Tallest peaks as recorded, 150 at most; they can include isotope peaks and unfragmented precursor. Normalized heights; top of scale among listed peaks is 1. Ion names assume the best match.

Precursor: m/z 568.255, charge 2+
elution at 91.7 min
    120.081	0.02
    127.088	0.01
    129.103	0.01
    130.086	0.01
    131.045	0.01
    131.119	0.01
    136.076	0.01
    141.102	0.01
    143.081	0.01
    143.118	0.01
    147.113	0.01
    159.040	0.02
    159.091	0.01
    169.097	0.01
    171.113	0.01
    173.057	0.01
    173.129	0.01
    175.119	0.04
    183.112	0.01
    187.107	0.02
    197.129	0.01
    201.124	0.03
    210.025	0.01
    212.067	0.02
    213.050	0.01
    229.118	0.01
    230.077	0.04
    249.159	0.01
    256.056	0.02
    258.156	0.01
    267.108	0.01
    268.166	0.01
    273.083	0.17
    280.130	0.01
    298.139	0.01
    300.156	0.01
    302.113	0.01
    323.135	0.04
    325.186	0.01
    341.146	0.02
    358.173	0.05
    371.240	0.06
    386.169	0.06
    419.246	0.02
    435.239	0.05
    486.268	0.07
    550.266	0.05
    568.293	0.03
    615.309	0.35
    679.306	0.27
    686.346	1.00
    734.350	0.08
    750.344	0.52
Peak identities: y1 +R (175.12), y3 +IM(ox) (435.24), y4 +D (550.27), y5 +E (679.31), y6 +A (750.34), b1 +(carb)-D (159.04), b2 +N (273.08), b3 +L (386.17), y2-CH4SO (258.16), y3-CH4SO (371.24), y4-CH4SO (486.27), y5-CH4SO (615.31), y6-CH4SO (686.35), b2-NH3 (256.06), a1 (131.05), a3 (358.17), int. DI-CO (201.12), int. DI (229.12)
First choice: (carb)-DNLAEDIM(ox)R (confidence 85%); other (confidence 15%)
Modifications: carbamylation on the N-terminus and oxidation on M8
Bond coverage: 7 of 8
From protein: Vimentin (VIM, P08670)
Location: 176-184
Species: Homo sapiens

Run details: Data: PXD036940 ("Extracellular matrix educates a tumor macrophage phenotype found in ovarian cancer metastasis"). The sample was sourced from Homo sapiens. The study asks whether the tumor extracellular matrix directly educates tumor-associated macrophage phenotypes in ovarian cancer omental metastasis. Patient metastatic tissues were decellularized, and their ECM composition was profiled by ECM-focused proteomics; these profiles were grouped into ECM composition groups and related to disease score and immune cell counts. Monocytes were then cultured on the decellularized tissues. Sample conditions: clinical group: ovarian cancer metastasis; extract: ECM enrichment, urea solubilization, trypsin digest. Protein cleavage by trypsin. Mass spectrometer used: Q Exactive.